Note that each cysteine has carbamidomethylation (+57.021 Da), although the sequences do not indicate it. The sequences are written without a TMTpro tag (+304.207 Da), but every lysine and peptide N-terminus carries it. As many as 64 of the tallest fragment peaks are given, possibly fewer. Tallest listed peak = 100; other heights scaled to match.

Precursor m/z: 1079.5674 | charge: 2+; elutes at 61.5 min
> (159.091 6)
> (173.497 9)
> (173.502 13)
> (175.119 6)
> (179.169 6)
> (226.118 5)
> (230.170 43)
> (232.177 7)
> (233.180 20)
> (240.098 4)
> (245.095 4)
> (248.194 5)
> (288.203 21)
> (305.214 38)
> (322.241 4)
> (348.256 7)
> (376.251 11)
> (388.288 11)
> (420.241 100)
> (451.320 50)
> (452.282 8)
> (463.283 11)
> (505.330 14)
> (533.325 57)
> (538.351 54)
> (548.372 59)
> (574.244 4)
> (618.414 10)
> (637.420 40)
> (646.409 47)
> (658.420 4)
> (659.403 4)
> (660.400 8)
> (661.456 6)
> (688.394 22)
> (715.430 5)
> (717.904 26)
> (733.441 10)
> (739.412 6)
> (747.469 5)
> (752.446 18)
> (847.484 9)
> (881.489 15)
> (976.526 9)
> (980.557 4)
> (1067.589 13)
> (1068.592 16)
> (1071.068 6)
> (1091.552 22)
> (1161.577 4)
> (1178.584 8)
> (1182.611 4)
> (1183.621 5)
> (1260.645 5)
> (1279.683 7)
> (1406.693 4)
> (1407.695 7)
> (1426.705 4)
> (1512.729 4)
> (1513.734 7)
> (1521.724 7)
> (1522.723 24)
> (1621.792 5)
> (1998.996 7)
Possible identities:
1. DLLSNEDSVEDVSK - 0.99
Modifications: only the fixed ones
Calculated monoisotopic mass: 2157.1298 Da
Mass error: -4.4 ppm
Share of listed intensity explained: 59%
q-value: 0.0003
Protein match: Sodium-dependent neutral amino acid transporter B(0)AT2 (Slc6a15, Q08469)
Position in protein: 22-35
Organism: Rattus norvegicus
Precursor neutral mass: 2157.120 Da
Order not shown by the fragments: none
Peak labels:
> (159.091 6) (?)
> (173.497 9) (?)
> (173.502 13) (?)
> (175.119 6) (?)
> (179.169 6) (?)
> (226.118 5) (?)
> (230.170 43) (?)
> (232.177 7) (?)
> (233.180 20) (?)
> (240.098 4) (?)
> (245.095 4) (?)
> (248.194 5) (?)
> (288.203 21) (?)
> (305.214 38) (cleaved tag)
> (322.241 4) (?)
> (348.256 7) (?)
> (376.251 11) (?)
> (388.288 11) (?)
> (420.241 100) (b1)
> (451.320 50) (y1)
> (452.282 8) (?)
> (463.283 11) (?)
> (505.330 14) (a2)
> (533.325 57) (b2)
> (538.351 54) (y2)
> (548.372 59) (?)
> (574.244 4) (?)
> (618.414 10) (a3)
> (637.420 40) (y3)
> (646.409 47) (b3)
> (658.420 4) (?)
> (659.403 4) (?)
> (660.400 8) (?)
> (661.456 6) (?)
> (688.394 22) (?)
> (715.430 5) (b4-H2O)
> (717.904 26) (?)
> (733.441 10) (b4)
> (739.412 6) (?)
> (747.469 5) (?)
> (752.446 18) (y4)
> (847.484 9) (b5)
> (881.489 15) (y5)
> (976.526 9) (b6)
> (980.557 4) (y6)
> (1067.589 13) (y7)
> (1068.592 16) (y7 13C)
> (1071.068 6) (?)
> (1091.552 22) (b7)
> (1161.577 4) (?)
> (1178.584 8) (b8)
> (1182.611 4) (y8)
> (1183.621 5) (y8 13C)
> (1260.645 5) (?)
> (1279.683 7) (?)
> (1406.693 4) (b10)
> (1407.695 7) (y10-H2O)
> (1426.705 4) (?)
> (1512.729 4) (y11)
> (1513.734 7) (y11 13C)
> (1521.724 7) (b11)
> (1522.723 24) (?)
> (1621.792 5) (?)
> (1998.996 7) (?)

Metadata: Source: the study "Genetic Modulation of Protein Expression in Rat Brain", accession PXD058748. Sample source (organism): Rattus norvegicus. Conditions of this sample: material: whole brain. Proteins were cut into peptides with trypsin. The measurements used Orbitrap Fusion as the mass spectrometer and HCD for fragmentation.